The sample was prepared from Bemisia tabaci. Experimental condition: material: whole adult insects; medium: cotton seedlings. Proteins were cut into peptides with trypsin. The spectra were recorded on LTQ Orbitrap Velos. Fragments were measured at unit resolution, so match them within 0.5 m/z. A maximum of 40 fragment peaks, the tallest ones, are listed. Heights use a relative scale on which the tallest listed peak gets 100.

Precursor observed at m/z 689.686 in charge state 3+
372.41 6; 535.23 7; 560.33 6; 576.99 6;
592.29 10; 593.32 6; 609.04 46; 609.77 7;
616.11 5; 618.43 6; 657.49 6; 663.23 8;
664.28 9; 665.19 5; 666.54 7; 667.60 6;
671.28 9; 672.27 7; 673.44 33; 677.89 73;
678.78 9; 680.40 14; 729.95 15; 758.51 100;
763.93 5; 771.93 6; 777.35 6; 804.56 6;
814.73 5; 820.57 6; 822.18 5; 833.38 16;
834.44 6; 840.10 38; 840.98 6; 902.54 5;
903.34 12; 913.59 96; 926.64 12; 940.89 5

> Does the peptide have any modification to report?
No, nothing to report.

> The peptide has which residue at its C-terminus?
K (lysine).

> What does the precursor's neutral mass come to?
The m/z less the proton mass (1.00728), all multiplied by 3, is 2066.036 Da.

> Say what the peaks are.
y5+	664.28
y6+ +I	777.35
y10++	609.04
y11++ +E	673.44
y12++ +L	729.95
y13++ +G	758.51
y14++ +Y	840.10
y15++ +F	913.59
b4-NH3+	535.23
b5-NH3+	592.29
b7-H2O+	833.38
y5+ iso1	665.19

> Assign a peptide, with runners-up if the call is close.
QIFYGLEPGWVINHHEK
Match probability: 99%

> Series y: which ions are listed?
y5, y6, y10, y11, y12, y13, y14 and y15.

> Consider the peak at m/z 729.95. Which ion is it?
Assignment for m/z 729.95: y12++, i.e. the last 12 residues (LEPGWVINHHEK), charge 2+.

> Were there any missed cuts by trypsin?
No, none.

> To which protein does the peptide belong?
Large ribosomal subunit protein uL15m (BEMITA_LOCUS8442, A0A9P0F2V6), residues 263 to 279.